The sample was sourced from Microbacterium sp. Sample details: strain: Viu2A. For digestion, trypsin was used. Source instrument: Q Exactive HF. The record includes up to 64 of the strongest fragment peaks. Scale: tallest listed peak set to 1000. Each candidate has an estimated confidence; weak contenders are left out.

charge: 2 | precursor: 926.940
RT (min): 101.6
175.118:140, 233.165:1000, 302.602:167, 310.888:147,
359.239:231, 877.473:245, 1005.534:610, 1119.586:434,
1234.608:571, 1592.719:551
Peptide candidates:
1) FIDDQDNGAEEFLALR 0.90
Chemical formula: C81H121N21O29 | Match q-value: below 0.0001 | Protein: Ketol-acid reductoisomerase (ilvC, A0ACD4B1R5) | Position in protein: 292-307 | Precursor neutral mass: 1851.865 Da | Stretches of unproven order: F1-I2, D3-Q5, G8-A9, E10-L13, A14-L15
Annotated peaks:
- 175.12: y1
- 359.24: y3
- 877.47: y7
- 1005.53: y9
- 1119.59: y10
- 1234.61: y11
- 1592.72: y14
- 233.17: a2